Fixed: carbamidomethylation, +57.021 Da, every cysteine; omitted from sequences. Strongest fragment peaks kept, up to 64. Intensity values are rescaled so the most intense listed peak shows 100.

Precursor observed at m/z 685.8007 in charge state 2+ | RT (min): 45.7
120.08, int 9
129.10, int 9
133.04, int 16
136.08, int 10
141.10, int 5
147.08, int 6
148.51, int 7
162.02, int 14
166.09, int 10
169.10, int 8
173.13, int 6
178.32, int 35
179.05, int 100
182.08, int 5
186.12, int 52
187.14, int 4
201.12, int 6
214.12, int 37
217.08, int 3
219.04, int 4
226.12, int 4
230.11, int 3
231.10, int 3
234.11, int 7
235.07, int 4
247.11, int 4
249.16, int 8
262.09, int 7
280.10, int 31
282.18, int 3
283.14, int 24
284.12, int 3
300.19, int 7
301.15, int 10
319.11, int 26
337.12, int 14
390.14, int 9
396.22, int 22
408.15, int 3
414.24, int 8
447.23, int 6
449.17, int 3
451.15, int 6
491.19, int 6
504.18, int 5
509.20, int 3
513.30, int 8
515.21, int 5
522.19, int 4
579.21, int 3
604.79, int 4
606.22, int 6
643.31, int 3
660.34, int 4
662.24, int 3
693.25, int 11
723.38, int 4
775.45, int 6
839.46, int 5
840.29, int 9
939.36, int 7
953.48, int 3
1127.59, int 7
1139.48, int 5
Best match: NVSLVM[Oxidation]SDTAGTC
Est. probability: 0.99
Formula: C53H91N15O23S2
Explained intensity: 71%
Bond coverage: 10 of 12
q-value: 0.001
From protein: Immunoglobulin mu heavy chain (P0DOX6)
Measured neutral mass: 1369.587 Da
Specificity: one end was not made by the enzyme
Stretches of unproven order: N1-V2, S7-D8
Assignments: 133.04 C(cam) immonium, 173.13 internal-SL-CO, 179.05 y1, 186.12 a2, 201.12 internal-SL, 214.12 b2, 217.08 internal-DT, 230.11 internal-TAG, 235.07 internal-M[Oxidation]S, 247.11 internal-VM[Oxidation], 262.09 y2-H2O, 280.10 y2, 282.18 internal-VSL-H2O, 283.14 b3-H2O, 284.12 b3-NH3, 300.19 internal-VSL, 301.15 b3, 319.11 y3-H2O, 337.12 y3, 390.14 y4-H2O, 396.22 b4-H2O, 408.15 y4, 414.24 b4, 447.23 internal-SLVM[Oxidation], 449.17 internal-VM[Oxidation]SD, 451.15 internal-M[Oxidation]SDT, 491.19 y5-H2O, 509.20 y5, 513.30 b5, 606.22 y6-H2O, 643.31 b6-NH3, 660.34 b6, 693.25 y7-H2O, 840.29 y8-H2O, 939.36 y9-H2O, 1139.48 y11-H2O

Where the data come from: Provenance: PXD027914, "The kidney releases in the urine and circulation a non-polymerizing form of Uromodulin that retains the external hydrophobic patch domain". The sample originates from Homo sapiens. Experimental condition: method: Orbitrap Fusion Lumos, chymotrypsin digest, EThcD. Enzymatic digestion was performed using chymotrypsin. Spectra were acquired by HCD fragmentation.